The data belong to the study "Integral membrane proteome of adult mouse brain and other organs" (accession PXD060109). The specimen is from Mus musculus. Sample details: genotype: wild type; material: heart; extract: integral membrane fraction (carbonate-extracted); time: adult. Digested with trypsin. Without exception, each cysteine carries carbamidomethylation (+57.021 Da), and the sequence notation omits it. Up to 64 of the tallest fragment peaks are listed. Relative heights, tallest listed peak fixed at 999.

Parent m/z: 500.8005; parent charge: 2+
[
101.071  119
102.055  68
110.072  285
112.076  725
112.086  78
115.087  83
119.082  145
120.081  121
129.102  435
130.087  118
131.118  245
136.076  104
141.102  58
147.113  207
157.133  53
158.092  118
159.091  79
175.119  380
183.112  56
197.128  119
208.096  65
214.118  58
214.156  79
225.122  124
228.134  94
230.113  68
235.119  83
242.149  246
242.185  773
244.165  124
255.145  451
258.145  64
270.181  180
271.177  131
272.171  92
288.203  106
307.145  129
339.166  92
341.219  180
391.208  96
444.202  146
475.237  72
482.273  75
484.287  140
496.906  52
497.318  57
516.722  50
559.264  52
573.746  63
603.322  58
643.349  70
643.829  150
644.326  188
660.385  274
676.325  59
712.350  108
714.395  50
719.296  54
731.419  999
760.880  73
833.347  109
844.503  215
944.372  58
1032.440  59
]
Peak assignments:
ion	m/z
y1	147.113
y2	244.165
y4	497.318
y6	731.419
y7	844.503
b2	270.181
b3	341.219
b5	660.385
y1-NH3	130.087
y6-NH3	714.395
b5-NH3	643.349
a1	129.102
a2	242.185
internal AYR	391.208
R-NH3 immonium	112.086
Y immonium	136.076
Shortlist:
  K[Formyl]LAYRPPK	75%
  [Formyl]-KLAYRPPK	15%
The fragments leave the site open.
Protein: Cytochrome c1, heme protein, mitochondrial (Cyc1, Q9D0M3) | Residues: 318-325 | Organism: Mus musculus | Measured neutral mass: 999.586 Da